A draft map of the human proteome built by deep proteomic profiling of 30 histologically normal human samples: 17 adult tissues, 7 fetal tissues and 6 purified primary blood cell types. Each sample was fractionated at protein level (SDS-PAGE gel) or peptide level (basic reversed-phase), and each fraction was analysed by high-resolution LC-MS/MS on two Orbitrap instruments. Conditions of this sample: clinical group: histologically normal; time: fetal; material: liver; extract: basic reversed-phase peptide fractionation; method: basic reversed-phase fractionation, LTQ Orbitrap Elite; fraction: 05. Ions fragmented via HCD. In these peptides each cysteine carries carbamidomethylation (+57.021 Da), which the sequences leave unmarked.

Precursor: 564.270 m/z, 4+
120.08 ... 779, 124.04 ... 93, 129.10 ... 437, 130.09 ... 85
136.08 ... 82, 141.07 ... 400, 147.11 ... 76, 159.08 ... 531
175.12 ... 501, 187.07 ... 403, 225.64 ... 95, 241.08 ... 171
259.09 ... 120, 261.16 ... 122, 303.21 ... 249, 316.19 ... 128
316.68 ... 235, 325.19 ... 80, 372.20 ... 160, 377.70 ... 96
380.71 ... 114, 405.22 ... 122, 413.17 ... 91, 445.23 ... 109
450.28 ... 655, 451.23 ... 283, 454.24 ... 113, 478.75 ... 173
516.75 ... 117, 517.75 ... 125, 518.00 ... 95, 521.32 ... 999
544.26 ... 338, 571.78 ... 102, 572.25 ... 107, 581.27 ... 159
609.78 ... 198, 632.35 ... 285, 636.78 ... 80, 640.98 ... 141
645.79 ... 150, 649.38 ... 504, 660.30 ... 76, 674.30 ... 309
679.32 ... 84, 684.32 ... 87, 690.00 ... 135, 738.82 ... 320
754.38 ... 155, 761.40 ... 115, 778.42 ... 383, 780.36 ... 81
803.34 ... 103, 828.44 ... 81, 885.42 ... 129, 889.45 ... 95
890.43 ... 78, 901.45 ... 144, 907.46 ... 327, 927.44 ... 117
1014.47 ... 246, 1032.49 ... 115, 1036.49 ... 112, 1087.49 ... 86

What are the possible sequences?
GEFGKRPAEDMEEEQAFKR (98%)

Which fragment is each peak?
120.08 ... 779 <immonium F>, 124.04 ... 93 <n/a>, 129.10 ... 437 <n/a>, 130.09 ... 85 <n/a>
136.08 ... 82 <n/a>, 141.07 ... 400 <n/a>, 147.11 ... 76 <n/a>, 159.08 ... 531 <a(2)>
175.12 ... 501 <y(1)>, 187.07 ... 403 <b(2)>, 225.64 ... 95 <y(3)^2>, 241.08 ... 171 <EE-H2O internal>
259.09 ... 120 <EE internal>, 261.16 ... 122 <y(4)^2>, 303.21 ... 249 <y(2)>, 316.19 ... 128 <n/a>
316.68 ... 235 <y(5)-NH3^2>, 325.19 ... 80 <y(5)^2>, 372.20 ... 160 <n/a>, 377.70 ... 96 <n/a>
380.71 ... 114 <y(6)-H2O^2>, 405.22 ... 122 <n/a>, 413.17 ... 91 <PAED internal>, 445.23 ... 109 <y(7)-H2O^2>
450.28 ... 655 <y(3)>, 451.23 ... 283 <n/a>, 454.24 ... 113 <y(7)^2>, 478.75 ... 173 <n/a>
516.75 ... 117 <n/a>, 517.75 ... 125 <y(17)^4>, 518.00 ... 95 <y(17)^4 13C>, 521.32 ... 999 <y(4)>
544.26 ... 338 <b(10)^2>, 571.78 ... 102 <n/a>, 572.25 ... 107 <n/a>, 581.27 ... 159 <n/a>
609.78 ... 198 <b(11)^2>, 632.35 ... 285 <y(5)-NH3>, 636.78 ... 80 <n/a>, 640.98 ... 141 <y(16)^3>
645.79 ... 150 <n/a>, 649.38 ... 504 <y(5)>, 660.30 ... 76 <n/a>, 674.30 ... 309 <b(12)^2>
679.32 ... 84 <n/a>, 684.32 ... 87 <n/a>, 690.00 ... 135 <y(17)^3>, 738.82 ... 320 <b(13)^2>
754.38 ... 155 <n/a>, 761.40 ... 115 <y(6)-NH3>, 778.42 ... 383 <y(6)>, 780.36 ... 81 <n/a>
803.34 ... 103 <b(14)^2>, 828.44 ... 81 <n/a>, 885.42 ... 129 <n/a>, 889.45 ... 95 <y(7)-H2O>
890.43 ... 78 <n/a>, 901.45 ... 144 <n/a>, 907.46 ... 327 <y(7)>, 927.44 ... 117 <n/a>
1014.47 ... 246 <n/a>, 1032.49 ... 115 <n/a>, 1036.49 ... 112 <n/a>, 1087.49 ... 86 <n/a>